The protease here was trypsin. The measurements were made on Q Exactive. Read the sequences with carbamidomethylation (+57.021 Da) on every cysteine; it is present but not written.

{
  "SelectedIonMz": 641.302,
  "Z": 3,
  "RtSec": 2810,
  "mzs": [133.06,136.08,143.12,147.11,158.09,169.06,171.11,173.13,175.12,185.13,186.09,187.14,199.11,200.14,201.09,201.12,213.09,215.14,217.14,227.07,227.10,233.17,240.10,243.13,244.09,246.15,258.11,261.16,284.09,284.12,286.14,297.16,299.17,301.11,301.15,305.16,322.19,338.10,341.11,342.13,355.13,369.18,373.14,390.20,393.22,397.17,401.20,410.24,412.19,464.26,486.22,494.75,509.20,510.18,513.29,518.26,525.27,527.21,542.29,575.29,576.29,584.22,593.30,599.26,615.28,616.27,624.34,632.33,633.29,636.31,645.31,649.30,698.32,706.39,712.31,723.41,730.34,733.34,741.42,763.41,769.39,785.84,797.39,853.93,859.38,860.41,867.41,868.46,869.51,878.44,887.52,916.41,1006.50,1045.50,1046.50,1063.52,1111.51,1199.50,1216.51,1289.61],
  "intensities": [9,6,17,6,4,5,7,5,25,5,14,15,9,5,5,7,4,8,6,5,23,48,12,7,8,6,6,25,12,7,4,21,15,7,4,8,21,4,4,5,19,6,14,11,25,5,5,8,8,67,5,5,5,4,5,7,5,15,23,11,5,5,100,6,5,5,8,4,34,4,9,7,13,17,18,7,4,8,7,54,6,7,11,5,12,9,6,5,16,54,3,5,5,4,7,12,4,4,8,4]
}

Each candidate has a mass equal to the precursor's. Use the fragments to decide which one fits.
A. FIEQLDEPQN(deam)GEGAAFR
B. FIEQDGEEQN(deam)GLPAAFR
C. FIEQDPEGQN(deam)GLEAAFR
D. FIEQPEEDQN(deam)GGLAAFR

C; FIEQDPEGQN(deam)GLEAAFR. Matched b and y fragment ions: 7 for A, 10 for B, 21 for C and 8 for D.

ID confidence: 0.99
Fragment assignments: GL-CO internal (143.12), y1-NH3 (158.09), GL internal (171.11), y1 (175.12), GQ internal (186.09), PE-CO internal (199.11), EA internal (201.09), DP internal (213.09), IE-CO internal (215.14), PE internal (227.10), a2 (233.17), EQ-H2O internal (240.10), IE internal (243.13), QD internal (244.09), EQ internal (258.11), b2 (261.16), PEG internal (284.12), N(deam)GL internal (286.14), y5++ (297.16), GQN(deam) internal (301.11), y2-NH3 (305.16), y2 (322.19), DPE internal (342.13), EQD-H2O internal (355.13), EQD internal (373.14), b3 (390.20), y3 (393.22), PEGQ internal (412.19), y4 (464.26), IEQD internal (486.22), y9-H2O++ (494.75), b4 (518.26), PEGQN(deam) internal (527.21), y5-H2O (575.29), y5-H2O isotope (576.29), PEGQN(deam)G internal (584.22), y5 (593.30), b5-H2O (615.28), b5 (633.29), y12-H2O++ (636.31), y12++ (645.31), y6 (706.39), b6 (730.34), y7 (763.41), b7 (859.38), y8 (878.44), b8 (916.41), y9 (1006.50), y10-NH3 (1046.50), y10 (1063.52), b11 (1216.51), y12 (1289.61)